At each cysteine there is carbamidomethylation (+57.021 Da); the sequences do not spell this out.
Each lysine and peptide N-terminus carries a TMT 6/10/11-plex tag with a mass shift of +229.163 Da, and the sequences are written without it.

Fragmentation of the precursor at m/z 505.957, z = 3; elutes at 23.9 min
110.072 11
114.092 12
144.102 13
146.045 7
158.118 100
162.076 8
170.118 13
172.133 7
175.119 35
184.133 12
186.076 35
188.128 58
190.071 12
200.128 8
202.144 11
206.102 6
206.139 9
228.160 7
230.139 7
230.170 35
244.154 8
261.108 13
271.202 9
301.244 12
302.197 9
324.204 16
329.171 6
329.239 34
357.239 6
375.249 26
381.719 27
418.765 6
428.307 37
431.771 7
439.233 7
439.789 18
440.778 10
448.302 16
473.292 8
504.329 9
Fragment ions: y1 at 175.119, y3++ at 324.204, y4++ at 381.719, y5++ at 439.233, b1 at 329.239, b2 at 428.307, a1 at 301.244, cleaved tag at 230.170
Best match: VVPNN[Deamidated]DKDR
Certainty: highly likely
Mods: deamidation on N5; Monoisotopic mass: 1514.8459 Da; Explained intensity: 29%; Backbone bonds with an ion: 6 of 8; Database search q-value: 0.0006; Residues the ladder does not order: P3-N4, K7-D8

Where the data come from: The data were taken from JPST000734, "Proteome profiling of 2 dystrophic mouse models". Species sampled: Mus musculus. Experimental condition: strain: C57BL/6 background; material: tibialis anterior muscle; health: mixed: healthy and Duchenne muscular dystrophy models; time: 16 weeks of age; multiplexed genotypes: wild type, mdx, mdx52 (3 mice each); fraction: IEF fraction 37. The proteins were cleaved with trypsin. Instrument used: Q Exactive. Fragmentation used: HCD.